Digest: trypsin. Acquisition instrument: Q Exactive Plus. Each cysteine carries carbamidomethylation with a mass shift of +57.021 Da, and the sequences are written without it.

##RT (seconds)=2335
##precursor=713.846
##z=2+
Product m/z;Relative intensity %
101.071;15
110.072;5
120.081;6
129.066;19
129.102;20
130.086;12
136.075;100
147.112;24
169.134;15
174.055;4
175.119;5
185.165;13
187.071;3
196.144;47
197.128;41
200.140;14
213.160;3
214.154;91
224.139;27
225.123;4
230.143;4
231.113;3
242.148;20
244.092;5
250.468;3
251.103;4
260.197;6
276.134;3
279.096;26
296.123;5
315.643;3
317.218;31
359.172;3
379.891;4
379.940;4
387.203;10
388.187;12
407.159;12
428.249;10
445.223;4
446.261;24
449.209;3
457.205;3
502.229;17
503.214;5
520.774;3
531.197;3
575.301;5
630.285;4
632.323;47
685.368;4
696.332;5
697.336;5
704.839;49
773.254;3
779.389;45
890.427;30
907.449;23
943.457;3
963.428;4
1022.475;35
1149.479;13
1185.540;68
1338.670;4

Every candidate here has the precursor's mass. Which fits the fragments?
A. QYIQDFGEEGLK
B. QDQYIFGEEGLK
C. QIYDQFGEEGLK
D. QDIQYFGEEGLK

The answer is QIYDQFGEEGLK, option C.

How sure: 99%
Peak assignments: 101.071 = a1; 120.081 = imm(F); 129.102 = y1-H2O; 130.086 = y1-NH3; 136.075 = imm(Y); 147.112 = y1; 187.071 = int GE; 214.154 = a2; 224.139 = b2-H2O; 225.123 = b2-NH3; 242.148 = b2; 244.092 = int DQ; 251.103 = int YD-CO; 260.197 = y2; 276.134 = int QF; 279.096 = int YD; 317.218 = y3; 387.203 = b3-H2O; 388.187 = b3-NH3; 428.249 = y4-H2O; 445.223 = y8-H2O++; 446.261 = y4; 502.229 = b4-H2O; 503.214 = b4-NH3; 575.301 = y5; 630.285 = b5-H2O; 632.323 = y6; 704.839 = p-H2O++; 779.389 = y7; 890.427 = y8-NH3; 907.449 = y8; 1022.475 = y9; 1149.479 = b10-H2O; 1185.540 = y10